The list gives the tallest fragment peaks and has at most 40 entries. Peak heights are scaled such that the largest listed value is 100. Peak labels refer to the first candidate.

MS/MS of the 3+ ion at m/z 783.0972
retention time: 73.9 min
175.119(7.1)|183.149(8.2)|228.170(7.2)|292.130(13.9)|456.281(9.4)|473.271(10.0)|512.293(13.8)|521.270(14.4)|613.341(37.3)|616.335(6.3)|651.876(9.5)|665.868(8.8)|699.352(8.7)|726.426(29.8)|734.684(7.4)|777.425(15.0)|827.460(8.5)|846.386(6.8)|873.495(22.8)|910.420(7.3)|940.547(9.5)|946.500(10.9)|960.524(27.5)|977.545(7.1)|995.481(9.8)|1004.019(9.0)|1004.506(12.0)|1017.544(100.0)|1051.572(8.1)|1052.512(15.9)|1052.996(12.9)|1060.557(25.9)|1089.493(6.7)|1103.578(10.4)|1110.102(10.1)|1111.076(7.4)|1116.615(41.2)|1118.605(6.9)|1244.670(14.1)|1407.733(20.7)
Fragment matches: 175.119 is y1, 228.170 is b2, 292.130 is internal YQ, 456.281 is b4, 512.293 is y4, 613.341 is y5, 616.335 is b10²⁺, 665.868 is b11²⁺, 726.426 is y6, 777.425 is prec-NH3³⁺, 827.460 is b7, 873.495 is y7, 940.547 is b8, 946.500 is y16²⁺, 960.524 is y8, 1004.019 is y17²⁺, 1017.544 is y9, 1060.557 is y18²⁺, 1110.102 is y19²⁺, 1116.615 is y10, 1244.670 is y11, 1407.733 is y12
Best match: KVLDNEKIYQVGSFITSHLR [secure]
Elemental formula: C106H171N29O31 | Monoisotopic mass: 2346.2696 Da | Precursor error: +0.1 ppm | Backbone bonds with an ion: 15 of 19 | Observed mass: 2346.270 Da

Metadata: Origin (species): Nasonia vitripennis. Peptides were generated by digestion with trypsin. These spectra were measured on Q Exactive HF.